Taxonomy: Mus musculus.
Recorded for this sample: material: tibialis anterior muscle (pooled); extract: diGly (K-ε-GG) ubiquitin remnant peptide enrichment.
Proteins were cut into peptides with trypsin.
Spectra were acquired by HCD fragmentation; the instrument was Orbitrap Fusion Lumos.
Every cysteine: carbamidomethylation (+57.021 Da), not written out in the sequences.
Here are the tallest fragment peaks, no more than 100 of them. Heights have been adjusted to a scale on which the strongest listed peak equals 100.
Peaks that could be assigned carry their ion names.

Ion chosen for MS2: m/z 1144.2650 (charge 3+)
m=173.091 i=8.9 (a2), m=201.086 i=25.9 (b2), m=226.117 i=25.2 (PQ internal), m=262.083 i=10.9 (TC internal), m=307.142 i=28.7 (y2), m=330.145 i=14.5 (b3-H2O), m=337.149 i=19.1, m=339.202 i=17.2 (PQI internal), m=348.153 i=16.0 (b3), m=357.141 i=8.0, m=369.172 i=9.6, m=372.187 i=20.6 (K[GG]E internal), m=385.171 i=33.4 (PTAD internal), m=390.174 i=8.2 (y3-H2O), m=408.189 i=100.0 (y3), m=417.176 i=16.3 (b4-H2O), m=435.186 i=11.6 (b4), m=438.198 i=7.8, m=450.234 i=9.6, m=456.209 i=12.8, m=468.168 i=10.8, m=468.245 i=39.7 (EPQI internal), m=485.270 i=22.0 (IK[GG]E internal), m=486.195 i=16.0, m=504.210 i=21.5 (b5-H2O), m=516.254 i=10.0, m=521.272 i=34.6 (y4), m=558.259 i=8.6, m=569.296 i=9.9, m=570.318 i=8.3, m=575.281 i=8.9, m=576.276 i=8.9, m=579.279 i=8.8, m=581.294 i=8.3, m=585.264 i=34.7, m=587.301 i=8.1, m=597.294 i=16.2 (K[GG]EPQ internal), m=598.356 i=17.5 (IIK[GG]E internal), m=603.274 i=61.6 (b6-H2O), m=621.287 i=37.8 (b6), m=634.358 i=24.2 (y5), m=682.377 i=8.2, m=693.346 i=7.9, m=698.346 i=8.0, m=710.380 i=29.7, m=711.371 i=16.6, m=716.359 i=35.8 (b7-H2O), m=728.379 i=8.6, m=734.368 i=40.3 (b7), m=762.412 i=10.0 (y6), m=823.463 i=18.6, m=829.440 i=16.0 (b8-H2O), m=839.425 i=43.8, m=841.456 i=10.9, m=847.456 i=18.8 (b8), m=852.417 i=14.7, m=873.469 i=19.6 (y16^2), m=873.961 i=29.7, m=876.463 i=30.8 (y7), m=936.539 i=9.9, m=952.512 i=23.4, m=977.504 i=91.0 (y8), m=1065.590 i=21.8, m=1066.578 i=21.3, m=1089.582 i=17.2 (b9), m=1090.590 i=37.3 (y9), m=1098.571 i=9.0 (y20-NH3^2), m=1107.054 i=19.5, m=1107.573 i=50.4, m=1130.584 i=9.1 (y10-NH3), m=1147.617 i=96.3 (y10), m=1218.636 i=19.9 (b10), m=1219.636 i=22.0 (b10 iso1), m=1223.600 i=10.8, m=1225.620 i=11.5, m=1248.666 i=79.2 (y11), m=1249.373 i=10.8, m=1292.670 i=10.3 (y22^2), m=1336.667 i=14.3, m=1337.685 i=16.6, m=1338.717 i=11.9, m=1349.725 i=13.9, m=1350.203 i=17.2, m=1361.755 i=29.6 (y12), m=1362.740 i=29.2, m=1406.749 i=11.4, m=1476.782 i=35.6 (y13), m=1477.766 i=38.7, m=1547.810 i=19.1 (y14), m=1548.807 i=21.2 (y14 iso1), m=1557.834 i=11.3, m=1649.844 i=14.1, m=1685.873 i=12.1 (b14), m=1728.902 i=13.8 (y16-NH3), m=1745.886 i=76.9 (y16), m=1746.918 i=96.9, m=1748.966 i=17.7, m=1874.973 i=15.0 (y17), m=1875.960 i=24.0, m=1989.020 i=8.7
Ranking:
  EAFSSVIIK[GG]EPQIEPTADLTGITNQLITCK 0.99
Chemical formula: C150H248N38O51S; Calculated monoisotopic mass: 3429.7701 Da; Mass error: +0.9 ppm; Intensity explained: 61%; Cleavages seen: 23 of 29; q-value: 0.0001; Protein: Titin (Ttn, A2ASS6); Taxon: Mus musculus; Order taken from the database: E1-A2, S5-V6, P11-I13, P15-T16, C29-K30